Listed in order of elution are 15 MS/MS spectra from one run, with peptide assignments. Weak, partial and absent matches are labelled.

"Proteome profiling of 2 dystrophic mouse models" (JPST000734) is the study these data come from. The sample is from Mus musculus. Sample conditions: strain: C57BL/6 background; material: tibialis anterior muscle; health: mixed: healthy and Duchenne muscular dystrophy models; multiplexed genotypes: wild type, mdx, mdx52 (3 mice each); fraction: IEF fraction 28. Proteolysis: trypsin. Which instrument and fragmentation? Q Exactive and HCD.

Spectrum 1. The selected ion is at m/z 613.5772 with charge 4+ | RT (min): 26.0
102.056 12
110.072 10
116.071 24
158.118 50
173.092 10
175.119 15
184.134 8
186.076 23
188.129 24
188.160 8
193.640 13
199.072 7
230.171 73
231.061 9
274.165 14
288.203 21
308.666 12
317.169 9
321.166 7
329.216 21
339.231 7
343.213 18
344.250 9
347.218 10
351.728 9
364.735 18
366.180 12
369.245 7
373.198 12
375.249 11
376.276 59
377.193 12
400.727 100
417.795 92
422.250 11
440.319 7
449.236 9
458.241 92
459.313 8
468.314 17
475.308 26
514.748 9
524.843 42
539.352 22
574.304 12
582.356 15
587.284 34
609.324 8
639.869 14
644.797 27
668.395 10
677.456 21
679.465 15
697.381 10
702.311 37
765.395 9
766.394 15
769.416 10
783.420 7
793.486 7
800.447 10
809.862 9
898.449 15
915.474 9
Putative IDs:
* [TMT6plex]-RVAEDDE[Methyl]DDDVDTK[TMT6plex]K[TMT6plex], probability 85%
PTMs: a TMT 6/10/11-plex tag on the N-terminus, methylation on E7, a TMT 6/10/11-plex tag on K14 and a TMT 6/10/11-plex tag on K15; Calculated mass: 2450.2745 Da; Mass error: +2.1 ppm; Backbone bonds with an ion: 11 of 14
Peak labels:
  102.056 E immonium
  193.640 b1 2+
  230.171 whole tag
  231.061 internal DD
  343.213 b4 2+
  376.276 y1
  400.727 b5 2+
  417.795 y3 2+
  449.236 b6-H2O 2+
  458.241 b6 2+
  459.313 internal TK[TMT6plex]
  468.314 b2-NH3
  475.308 y4 2+
  524.843 y5 2+
  539.352 b3-NH3
  582.356 y6 2+
  587.284 b8 2+
  609.324 prec-NH3 4+
  639.869 y7 2+
  644.797 b9 2+
  668.395 b4-NH3
  697.381 y8 2+
  702.311 b10 2+
  783.420 b5-NH3
  800.447 b5
  898.449 b6-NH3
  915.474 b6

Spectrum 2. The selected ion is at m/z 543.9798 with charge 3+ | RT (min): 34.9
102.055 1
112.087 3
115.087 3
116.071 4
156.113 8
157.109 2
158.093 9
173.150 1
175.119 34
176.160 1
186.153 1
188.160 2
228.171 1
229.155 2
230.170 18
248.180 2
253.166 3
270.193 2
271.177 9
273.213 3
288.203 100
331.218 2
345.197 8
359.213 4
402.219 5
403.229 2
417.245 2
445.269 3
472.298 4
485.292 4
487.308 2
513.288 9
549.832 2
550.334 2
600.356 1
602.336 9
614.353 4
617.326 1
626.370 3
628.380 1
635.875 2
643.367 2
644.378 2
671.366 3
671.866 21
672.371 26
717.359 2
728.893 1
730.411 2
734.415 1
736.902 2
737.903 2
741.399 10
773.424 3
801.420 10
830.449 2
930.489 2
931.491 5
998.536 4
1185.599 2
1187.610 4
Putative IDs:
* [TMT6plex]-GDQILSVNGIDLR at M+1, probability 99%
PTMs: a TMT 6/10/11-plex tag on the N-terminus; Calculated mass: 1627.9096 Da; Backbone bonds with an ion: 7 of 12; Protein match: Disks large homolog 2 (Dlg2, Q91XM9); Organism: Mus musculus
Peak labels:
  112.087 R-NH3 immonium
  157.109 y1-H2O
  158.093 y1-NH3
  175.119 y1
  230.170 whole tag
  270.193 y2-H2O
  271.177 y2-NH3
  288.203 y2
  402.219 b2
  403.229 y3
  550.334 y10 2+
  614.353 y11 2+
  643.367 b4
  671.866 y12 2+
  672.371 y12 2+ isotope

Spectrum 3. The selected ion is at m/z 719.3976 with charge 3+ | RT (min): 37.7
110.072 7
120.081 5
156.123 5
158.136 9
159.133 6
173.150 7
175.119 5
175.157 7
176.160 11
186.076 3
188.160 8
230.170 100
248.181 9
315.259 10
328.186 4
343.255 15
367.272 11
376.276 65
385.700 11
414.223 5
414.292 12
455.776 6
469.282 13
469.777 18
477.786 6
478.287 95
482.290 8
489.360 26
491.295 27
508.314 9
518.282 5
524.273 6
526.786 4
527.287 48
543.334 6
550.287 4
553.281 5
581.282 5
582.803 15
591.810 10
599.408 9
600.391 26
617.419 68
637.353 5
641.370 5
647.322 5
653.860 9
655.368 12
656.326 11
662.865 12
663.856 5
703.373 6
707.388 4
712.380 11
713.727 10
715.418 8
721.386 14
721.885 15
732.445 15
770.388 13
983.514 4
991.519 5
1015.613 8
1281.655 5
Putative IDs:
* [TMT6plex]-IAEK[TMT6plex]DEEIDQLK[TMT6plex] + a calcium ion in place of two protons (+37.947 Da) (site open), probability 90%
Peak labels:
  230.170 whole tag
  315.259 a1
  343.255 b1
  376.276 y1
  385.700 y4 2+
  414.292 b2
  489.360 y2
  508.314 b5 2+
  543.334 b3
  599.408 y3-H2O
  600.391 y3-NH3
  617.419 y3
  637.353 b7 2+
  713.727 prec-NH3 3+
  770.388 y4
  1015.613 b5

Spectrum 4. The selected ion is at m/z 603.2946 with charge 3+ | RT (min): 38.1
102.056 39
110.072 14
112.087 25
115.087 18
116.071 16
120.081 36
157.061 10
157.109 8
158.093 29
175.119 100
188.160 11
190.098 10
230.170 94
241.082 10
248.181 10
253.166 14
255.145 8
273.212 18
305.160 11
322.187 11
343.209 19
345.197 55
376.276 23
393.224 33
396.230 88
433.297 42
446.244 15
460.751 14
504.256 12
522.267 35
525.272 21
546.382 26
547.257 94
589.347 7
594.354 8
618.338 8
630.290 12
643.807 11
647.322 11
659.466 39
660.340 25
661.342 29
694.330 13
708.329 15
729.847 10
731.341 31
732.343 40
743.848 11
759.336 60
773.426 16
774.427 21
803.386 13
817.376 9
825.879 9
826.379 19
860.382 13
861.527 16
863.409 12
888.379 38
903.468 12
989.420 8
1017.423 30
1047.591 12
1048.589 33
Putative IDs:
* [TMT6plex]-DTD[Dehydrated]SEEEIREAFR, probability 60%
* [TMT6plex]-DTDS[Dehydrated]EEEIREAFR, probability 15%
* [TMT6plex]-DTDSE[Dehydrated]EEIREAFR, probability 15%
Peak labels under the best match:
  102.056 E immonium
  112.087 R-NH3 immonium
  120.081 F immonium
  157.109 y1-H2O
  158.093 y1-NH3
  175.119 y1
  230.170 whole tag
  305.160 y2-NH3
  322.187 y2
  345.197 b1
  393.224 y3
  396.230 y6 2+
  446.244 b2
  460.751 y7 2+
  504.256 y4-H2O
  522.267 y4
  525.272 y8 2+
  630.290 b4
  643.807 b9 2+
  661.342 y5-NH3
  708.329 b10 2+
  731.341 a5
  732.343 y12 2+
  743.848 b11 2+
  759.336 b5
  774.427 y6-NH3
  817.376 b12 2+
  860.382 a6
  888.379 b6
  903.468 y7-NH3
  1017.423 b7

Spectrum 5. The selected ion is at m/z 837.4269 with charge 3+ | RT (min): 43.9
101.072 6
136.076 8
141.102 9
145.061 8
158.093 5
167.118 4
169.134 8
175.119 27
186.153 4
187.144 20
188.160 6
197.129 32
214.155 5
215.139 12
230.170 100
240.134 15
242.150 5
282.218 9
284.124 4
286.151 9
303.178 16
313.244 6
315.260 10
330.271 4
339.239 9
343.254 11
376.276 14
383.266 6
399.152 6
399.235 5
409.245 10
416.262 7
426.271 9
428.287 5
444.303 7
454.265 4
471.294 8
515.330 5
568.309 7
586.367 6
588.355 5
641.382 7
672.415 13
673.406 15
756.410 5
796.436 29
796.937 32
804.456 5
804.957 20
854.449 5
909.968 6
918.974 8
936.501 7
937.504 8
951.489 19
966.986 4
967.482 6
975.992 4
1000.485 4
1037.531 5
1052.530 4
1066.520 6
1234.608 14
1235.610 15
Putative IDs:
* [TMT6plex]-TLMLNEDK[Succinyl]PADDYSAVLQR at M+2, probability 90%
PTMs: a TMT 6/10/11-plex tag on the N-terminus and succinylation on K8; Calculated mass: 2507.2417 Da; Backbone bonds with an ion: 10 of 18; Protein match: Sarcalumenin (Srl, Q7TQ48); Organism: Mus musculus
Peak labels:
  101.072 Q immonium
  136.076 Y immonium
  158.093 y1-NH3
  175.119 y1
  230.170 whole tag
  284.124 internal PAD
  286.151 y2-NH3
  303.178 y2
  399.152 internal PADD
  399.235 y3-NH3
  416.262 y3
  444.303 b2
  515.330 y4
  586.367 y5
  673.406 y6
  951.489 y8
  1066.520 y9
  1234.608 y11
  1235.610 y11 isotope

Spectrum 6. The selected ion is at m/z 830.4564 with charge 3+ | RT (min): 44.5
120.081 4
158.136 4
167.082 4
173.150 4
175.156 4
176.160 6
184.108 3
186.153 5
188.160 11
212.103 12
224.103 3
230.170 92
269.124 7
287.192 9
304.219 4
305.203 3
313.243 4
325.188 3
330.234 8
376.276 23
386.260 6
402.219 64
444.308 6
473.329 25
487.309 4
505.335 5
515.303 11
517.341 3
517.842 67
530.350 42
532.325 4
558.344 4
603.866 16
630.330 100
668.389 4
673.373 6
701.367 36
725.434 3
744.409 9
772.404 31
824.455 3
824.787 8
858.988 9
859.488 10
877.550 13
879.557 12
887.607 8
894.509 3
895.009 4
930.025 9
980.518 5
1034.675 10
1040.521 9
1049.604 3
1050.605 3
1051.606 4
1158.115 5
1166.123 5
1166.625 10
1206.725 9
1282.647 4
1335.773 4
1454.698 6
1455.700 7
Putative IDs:
* [TMT6plex]-GDLDAAGPNLEGDFK[TMT6plex]GPK[TMT6plex] at M+1, probability 90%
PTMs: a TMT 6/10/11-plex tag on the N-terminus, a TMT 6/10/11-plex tag on K15 and a TMT 6/10/11-plex tag on K18; Calculated mass: 2487.3578 Da; Backbone bonds with an ion: 14 of 17; Protein match: AHNAK nucleoprotein (Ahnak, E9Q616); Organism: Mus musculus
Peak labels:
  120.081 F immonium
  184.108 internal PN-CO
  212.103 internal PN
  230.170 whole tag
  269.124 internal GPN
  287.192 b1
  325.188 internal PNL
  376.276 y1
  402.219 b2
  444.308 y4 2+
  473.329 y2
  487.309 a3
  505.335 internal FK[TMT6plex]
  515.303 b3
  517.842 y5 2+
  530.350 y3
  603.866 y7 2+
  630.330 b4
  668.389 y8 2+
  673.373 a5
  701.367 b5
  744.409 a6
  772.404 b6
  824.455 prec-NH3 3+
  824.787 prec-NH3 3+ isotope
  858.988 y12 2+
  859.488 y12 2+ isotope
  887.607 y4
  894.509 y13 2+
  895.009 y13 2+ isotope
  930.025 y14 2+
  1034.675 y5
  1040.521 b9
  1206.725 y7
  1282.647 b11
  1335.773 y8
  1454.698 b13
  1455.700 b13 isotope

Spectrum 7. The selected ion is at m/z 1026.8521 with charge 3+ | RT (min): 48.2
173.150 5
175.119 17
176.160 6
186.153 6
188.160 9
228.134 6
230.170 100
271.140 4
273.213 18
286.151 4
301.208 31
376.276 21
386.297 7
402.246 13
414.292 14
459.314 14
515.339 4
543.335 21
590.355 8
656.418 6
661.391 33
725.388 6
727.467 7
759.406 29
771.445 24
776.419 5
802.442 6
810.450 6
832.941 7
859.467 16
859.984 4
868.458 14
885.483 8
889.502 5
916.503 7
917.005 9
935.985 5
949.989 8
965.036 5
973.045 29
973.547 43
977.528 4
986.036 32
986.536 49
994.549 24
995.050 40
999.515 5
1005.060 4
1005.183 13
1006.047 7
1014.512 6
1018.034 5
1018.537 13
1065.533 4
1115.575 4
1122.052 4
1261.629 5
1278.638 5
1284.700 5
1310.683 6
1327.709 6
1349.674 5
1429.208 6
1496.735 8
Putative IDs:
* [TMT6plex]-AIEIDNK[TMT6plex]C[Carbamidomethyl]DFAYETM[Oxidation]GTIEVQR at M+1, probability 99%
PTMs: a TMT 6/10/11-plex tag on the N-terminus, a TMT 6/10/11-plex tag on K7, carbamidomethylation on C8 and oxidation on M15; Calculated mass: 3076.5251 Da; Backbone bonds with an ion: 14 of 21
Peak labels:
  175.119 y1
  230.170 whole tag
  273.213 a1
  286.151 y2-NH3
  301.208 b1
  386.297 a2
  402.246 y3
  414.292 b2
  515.339 a3
  543.335 b3
  656.418 b4
  759.406 b9 2+
  771.445 b5
  802.442 y7
  832.941 b10 2+
  868.458 b11 2+
  885.483 b6
  949.989 b12 2+
  1005.183 prec-CH4SO 3+
  1014.512 b13 2+
  1115.575 y10-CH4SO
  1278.638 y11-CH4SO
  1349.674 y12-CH4SO
  1496.735 y13-CH4SO

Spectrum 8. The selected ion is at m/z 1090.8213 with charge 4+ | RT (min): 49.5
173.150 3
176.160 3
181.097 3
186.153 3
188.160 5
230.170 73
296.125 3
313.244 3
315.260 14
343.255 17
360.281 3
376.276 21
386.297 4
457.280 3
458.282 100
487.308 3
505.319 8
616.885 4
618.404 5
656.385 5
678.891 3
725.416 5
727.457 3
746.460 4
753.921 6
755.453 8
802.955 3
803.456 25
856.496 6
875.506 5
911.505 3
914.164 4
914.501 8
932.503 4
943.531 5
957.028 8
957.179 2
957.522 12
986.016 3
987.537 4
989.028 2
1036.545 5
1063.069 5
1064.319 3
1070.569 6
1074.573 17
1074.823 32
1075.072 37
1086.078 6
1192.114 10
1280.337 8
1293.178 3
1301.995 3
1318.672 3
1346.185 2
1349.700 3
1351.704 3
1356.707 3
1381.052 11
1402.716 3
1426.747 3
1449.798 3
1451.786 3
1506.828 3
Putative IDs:
* [TMT6plex]-IDPTVTMM[Oxidation]QVEEK[TMT6plex]PDVTYSDVGGC[Carbamidomethyl]K[TMT6plex]EQIEK[TMT6plex] at M+1, probability 90%
* [TMT6plex]-IDPTVTM[Oxidation]MQVEEK[TMT6plex]PDVTYSDVGGC[Carbamidomethyl]K[TMT6plex]EQIEK[TMT6plex] at M+1, probability 5%
PTMs: a TMT 6/10/11-plex tag on the N-terminus, oxidation on M8, a TMT 6/10/11-plex tag on K13, carbamidomethylation on C24, a TMT 6/10/11-plex tag on K25 and a TMT 6/10/11-plex tag on K30; Calculated mass: 4358.2507 Da; Backbone bonds with an ion: 21 of 29; Protein match: 26S proteasome regulatory subunit 7 (Psmc2, P46471); Organism: Mus musculus
Peak labels under the best match:
  230.170 whole tag
  315.260 a1
  343.255 b1
  376.276 y1
  458.282 b2
  487.308 y2-H2O
  505.319 y2
  616.885 y6 2+
  618.404 y3
  656.385 b4
  725.416 y8 2+
  727.457 a5
  746.460 y4
  753.921 y9 2+
  755.453 b5
  803.456 y10 2+
  856.496 b6
  875.506 y5
  914.164 y18 3+
  914.501 y18 3+ isotope
  957.179 y19 3+
  957.522 y19 3+ isotope
  986.016 y13 2+
  987.537 b7
  989.028 b13 2+
  1036.545 y14 2+
  1070.569 b8-CH4SO
  1074.573 prec-CH4SO 4+
  1074.823 prec-CH4SO 4+ isotope
  1075.072 prec-CH4SO 4+ 2nd isotope
  1086.078 y15 2+
  1192.114 y17 2+
  1426.747 y19-NH3 2+
  1506.828 y9

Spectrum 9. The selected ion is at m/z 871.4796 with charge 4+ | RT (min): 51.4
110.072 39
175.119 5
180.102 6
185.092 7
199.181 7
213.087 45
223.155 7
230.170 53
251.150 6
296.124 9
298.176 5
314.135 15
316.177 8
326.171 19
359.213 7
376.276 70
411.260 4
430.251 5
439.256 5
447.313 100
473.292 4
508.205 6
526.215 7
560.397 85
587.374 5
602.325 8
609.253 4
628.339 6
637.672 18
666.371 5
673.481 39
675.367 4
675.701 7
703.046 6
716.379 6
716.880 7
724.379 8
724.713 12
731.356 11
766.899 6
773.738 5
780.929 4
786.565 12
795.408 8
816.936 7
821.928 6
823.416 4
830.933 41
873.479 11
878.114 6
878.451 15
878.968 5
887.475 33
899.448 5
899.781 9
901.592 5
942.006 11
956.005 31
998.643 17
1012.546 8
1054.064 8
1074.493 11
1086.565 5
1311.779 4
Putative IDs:
* [TMT6plex]-EAWDK[Succinyl]DK[TMT6plex]TQIHIM[Oxidation]PDTPDIILAK[TMT6plex] at M+1, probability 90%
PTMs: a TMT 6/10/11-plex tag on the N-terminus, succinylation on K5, a TMT 6/10/11-plex tag on K7, oxidation on M13 and a TMT 6/10/11-plex tag on K23; Calculated mass: 3480.8783 Da; Backbone bonds with an ion: 18 of 22; Protein match: Nebulin (Neb, A0A571BF58); Organism: Mus musculus
Peak labels:
  110.072 H immonium
  185.092 internal PD-CO
  213.087 internal PD
  223.155 internal IH-CO
  230.170 whole tag
  251.150 internal IH
  296.124 internal PDT-H2O
  314.135 internal PDT
  326.171 internal PDI
  359.213 b1
  376.276 y1
  430.251 b2
  439.256 internal PDII
  447.313 y2
  473.292 internal DK[TMT6plex]
  526.215 internal PDTPD
  560.397 y3
  587.374 internal K[TMT6plex]TQ
  637.672 b11 3+
  673.481 y4
  675.367 b12 3+
  675.701 b12 3+ isotope
  716.379 b7 2+
  716.880 b7 2+ isotope
  724.379 b13 3+
  724.713 b13 3+ isotope
  731.356 b4
  766.899 b8 2+
  786.565 y5
  821.928 b9-H2O 2+
  830.933 b9 2+
  878.968 b10-NH3 2+
  887.475 b10 2+
  899.448 b18 3+
  899.781 b18 3+ isotope
  901.592 y6
  956.005 b11 2+
  998.643 y7
  1012.546 b12 2+
  1074.493 b6
  1311.779 y10

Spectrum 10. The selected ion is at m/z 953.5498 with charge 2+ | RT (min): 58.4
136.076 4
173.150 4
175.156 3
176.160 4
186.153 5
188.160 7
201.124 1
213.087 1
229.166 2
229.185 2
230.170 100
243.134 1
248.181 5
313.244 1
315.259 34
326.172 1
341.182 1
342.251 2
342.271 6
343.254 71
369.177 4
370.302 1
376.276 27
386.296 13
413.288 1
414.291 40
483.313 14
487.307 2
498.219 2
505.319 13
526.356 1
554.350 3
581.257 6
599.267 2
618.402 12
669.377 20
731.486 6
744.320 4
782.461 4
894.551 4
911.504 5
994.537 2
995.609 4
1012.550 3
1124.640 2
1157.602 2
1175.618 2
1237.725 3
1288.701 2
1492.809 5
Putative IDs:
* [TMT6plex]-LAS[Dehydrated]ADIETYLLEK[TMT6plex], probability 80%
* [TMT6plex]-LASAD[Dehydrated]IETYLLEK[TMT6plex], probability 10%
Peak labels under the best match:
  136.076 Y immonium
  230.170 whole tag
  243.134 internal IE
  315.259 a1
  343.254 b1
  369.177 internal S[Dehydrated]ADI
  376.276 y1
  386.296 a2
  414.291 b2
  483.313 b3
  487.307 y2-H2O
  505.319 y2
  526.356 a4
  554.350 b4
  618.402 y3
  669.377 b5
  731.486 y4
  782.461 b6
  894.551 y5
  911.504 b7
  994.537 b8-H2O
  1012.550 b8
  1124.640 y7
  1157.602 b9-H2O
  1175.618 b9
  1237.725 y8
  1288.701 b10
  1492.809 y11

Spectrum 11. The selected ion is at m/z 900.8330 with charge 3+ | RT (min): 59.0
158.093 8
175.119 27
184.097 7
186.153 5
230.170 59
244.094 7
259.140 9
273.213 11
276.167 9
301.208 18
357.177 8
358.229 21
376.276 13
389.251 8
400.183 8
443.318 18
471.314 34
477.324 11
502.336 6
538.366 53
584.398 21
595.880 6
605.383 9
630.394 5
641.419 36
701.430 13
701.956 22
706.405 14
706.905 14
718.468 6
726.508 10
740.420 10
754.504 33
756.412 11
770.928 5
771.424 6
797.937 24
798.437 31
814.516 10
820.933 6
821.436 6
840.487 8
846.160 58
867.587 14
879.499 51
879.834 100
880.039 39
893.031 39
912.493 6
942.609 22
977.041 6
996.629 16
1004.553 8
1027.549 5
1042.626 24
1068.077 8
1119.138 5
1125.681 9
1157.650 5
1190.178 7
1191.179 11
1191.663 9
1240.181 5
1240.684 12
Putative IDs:
* [TMT6plex]-AGLLGLLEEM[Oxidation]RDDK[Succinyl]LAQLITR, probability 85%
PTMs: a TMT 6/10/11-plex tag on the N-terminus, oxidation on M10 and succinylation on K14; Calculated mass: 2699.4731 Da; Mass error: +1.5 ppm; Backbone bonds with an ion: 18 of 20
Peak labels:
  158.093 y1-NH3
  175.119 y1
  230.170 whole tag
  259.140 y2-NH3
  273.213 a1
  276.167 y2
  301.208 b1
  358.229 b2
  389.251 y3
  443.318 a3
  471.314 b3
  502.336 y4
  584.398 b4
  630.394 y5
  641.419 b5
  701.430 y6
  726.508 a6
  754.504 b6
  814.516 y7
  820.933 b13-H2O 2+
  821.436 b13-H2O 2+ isotope
  867.587 b7
  879.499 prec-CH4SO 3+
  879.834 prec-CH4SO 3+ isotope
  996.629 b8
  1042.626 y8
  1125.681 b9
  1157.650 y9

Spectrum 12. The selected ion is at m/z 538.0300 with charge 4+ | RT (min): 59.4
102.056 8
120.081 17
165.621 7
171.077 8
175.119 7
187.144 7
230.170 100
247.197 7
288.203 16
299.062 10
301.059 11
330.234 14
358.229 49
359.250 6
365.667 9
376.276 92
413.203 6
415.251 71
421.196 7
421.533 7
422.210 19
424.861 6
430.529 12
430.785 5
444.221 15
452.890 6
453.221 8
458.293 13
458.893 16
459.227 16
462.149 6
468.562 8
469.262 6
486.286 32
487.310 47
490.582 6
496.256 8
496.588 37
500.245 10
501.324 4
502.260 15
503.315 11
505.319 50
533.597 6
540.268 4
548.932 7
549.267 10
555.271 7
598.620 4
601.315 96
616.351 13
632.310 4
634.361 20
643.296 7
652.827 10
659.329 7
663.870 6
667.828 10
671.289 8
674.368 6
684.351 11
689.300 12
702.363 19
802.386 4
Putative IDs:
* [TMT6plex]-QGADTLAFMSLLEEK[TMT6plex], carrying a calcium ion in place of two protons (+37.947 Da) at an undetermined site, probability 90%
Protein match: Metaxin-1 (Mtx1, P47802); Organism: Mus musculus
Peak labels:
  102.056 E immonium
  120.081 F immonium
  230.170 whole tag
  330.234 a1
  358.229 b1
  359.250 y1-NH3
  376.276 y1
  415.251 b2
  458.293 a3
  469.262 b3-NH3
  486.286 b3
  487.310 y2-H2O
  505.319 y2
  601.315 b4
  632.310 y8 2+
  667.828 y9 2+
  674.368 a5
  684.351 b5-H2O
  702.363 b5

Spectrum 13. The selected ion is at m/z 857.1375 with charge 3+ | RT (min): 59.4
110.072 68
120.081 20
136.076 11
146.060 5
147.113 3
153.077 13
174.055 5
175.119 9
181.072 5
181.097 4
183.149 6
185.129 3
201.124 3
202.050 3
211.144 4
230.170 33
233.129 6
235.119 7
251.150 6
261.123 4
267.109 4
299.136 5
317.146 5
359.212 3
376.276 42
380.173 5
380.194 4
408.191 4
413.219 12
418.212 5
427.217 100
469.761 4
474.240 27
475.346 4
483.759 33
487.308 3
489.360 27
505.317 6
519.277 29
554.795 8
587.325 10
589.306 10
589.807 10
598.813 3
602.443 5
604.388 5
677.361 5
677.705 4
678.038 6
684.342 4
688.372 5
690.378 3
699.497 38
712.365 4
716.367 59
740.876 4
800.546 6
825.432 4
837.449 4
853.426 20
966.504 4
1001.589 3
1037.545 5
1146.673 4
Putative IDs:
* [TMT6plex]-EDLEHLAASLDGAW[Dioxidation]TPLLK[TMT6plex], probability 90%
PTMs: a TMT 6/10/11-plex tag on the N-terminus, dioxidation on W14 and a TMT 6/10/11-plex tag on K19; Calculated mass: 2568.3841 Da; Mass error: +2.6 ppm; Backbone bonds with an ion: 15 of 18
Peak labels:
  110.072 H immonium
  183.149 internal PL-CO
  185.129 internal LA
  201.124 internal SL
  211.144 internal PL
  230.170 whole tag
  251.150 internal HL
  267.109 internal EH
  359.212 b1
  376.276 y1
  380.194 internal LEH
  418.212 b5-H2O 2+
  427.217 b5 2+
  474.240 b2
  483.759 b6 2+
  489.360 y2
  519.277 b7 2+
  554.795 b8 2+
  587.325 b3
  589.306 b9-H2O 2+
  589.807 b9-H2O 2+ isotope
  602.443 y3
  688.372 a4
  699.497 y4
  712.365 b11 2+
  716.367 b4
  740.876 b12 2+
  800.546 y5
  825.432 a5
  853.426 b5
  966.504 b6
  1001.589 y6-NH3
  1037.545 b7
  1146.673 y8

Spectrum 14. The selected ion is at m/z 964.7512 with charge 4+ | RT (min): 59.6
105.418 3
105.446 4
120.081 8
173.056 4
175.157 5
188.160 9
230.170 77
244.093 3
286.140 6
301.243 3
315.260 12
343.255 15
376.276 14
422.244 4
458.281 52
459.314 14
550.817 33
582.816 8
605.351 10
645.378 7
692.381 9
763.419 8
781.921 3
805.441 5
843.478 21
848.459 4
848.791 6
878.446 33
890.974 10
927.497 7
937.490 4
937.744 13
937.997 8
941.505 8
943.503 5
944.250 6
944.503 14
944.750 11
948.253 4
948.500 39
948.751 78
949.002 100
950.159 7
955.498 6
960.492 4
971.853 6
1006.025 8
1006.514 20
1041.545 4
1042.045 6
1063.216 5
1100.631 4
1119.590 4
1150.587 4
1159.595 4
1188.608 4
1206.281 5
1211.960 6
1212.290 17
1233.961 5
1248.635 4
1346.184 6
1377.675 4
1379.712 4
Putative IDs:
* [TMT6plex]-IDFSADQIEEFK[TMT6plex]EAFSLFDRTPTGEM[Oxidation]K[TMT6plex] at M+1, probability 90%
* [TMT6plex]-IDFSADQIEEFK[TMT6plex]EAFSLFDRTP[Oxidation]TGEMK[TMT6plex] at M+1, probability 5%
PTMs: a TMT 6/10/11-plex tag on the N-terminus, a TMT 6/10/11-plex tag on K12, oxidation on M26 and a TMT 6/10/11-plex tag on K27; Calculated mass: 3853.9693 Da; Backbone bonds with an ion: 15 of 26; Protein match: Myosin light chain 4 (Myl4, P09541); Organism: Mus musculus
Peak labels under the best match:
  120.081 F immonium
  230.170 whole tag
  315.260 a1
  343.255 b1
  376.276 y1
  458.281 b2
  459.314 y2-CH4SO
  550.817 y8-CH4SO 2+
  582.816 y8 2+
  605.351 b3
  645.378 y4-CH4SO
  692.381 b4
  763.419 b5
  843.478 y6-CH4SO
  878.446 b6
  941.505 b12 2+
  948.500 prec-CH4SO 4+
  948.751 prec-CH4SO 4+ isotope
  949.002 prec-CH4SO 4+ 2nd isotope
  1006.025 b13 2+
  1006.514 b7
  1041.545 b14 2+
  1042.045 b14 2+ isotope
  1100.631 y8-CH4SO
  1119.590 b8
  1248.635 b9
  1346.184 b19 2+
  1377.675 b10

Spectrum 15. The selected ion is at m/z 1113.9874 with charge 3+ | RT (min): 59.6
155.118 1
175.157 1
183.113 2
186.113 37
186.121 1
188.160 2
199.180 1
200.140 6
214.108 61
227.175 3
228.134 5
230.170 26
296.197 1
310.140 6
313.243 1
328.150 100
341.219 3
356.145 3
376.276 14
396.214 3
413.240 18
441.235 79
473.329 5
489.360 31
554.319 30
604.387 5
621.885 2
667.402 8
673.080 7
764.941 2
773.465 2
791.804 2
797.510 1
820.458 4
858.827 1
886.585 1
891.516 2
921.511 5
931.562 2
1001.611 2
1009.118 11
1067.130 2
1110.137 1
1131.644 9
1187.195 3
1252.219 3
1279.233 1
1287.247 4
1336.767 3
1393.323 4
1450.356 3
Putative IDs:
* [TMT6plex]-LNIIIVAEGAIDK[Succinyl]NGK[TMT6plex]PITSEDIK[TMT6plex] at M+1, probability 35%
Peak labels:
  230.170 whole tag
  376.276 y1
  489.360 y2
  604.387 y3
  773.465 y10 2+
  820.458 y5
  921.511 y6
  1131.644 y8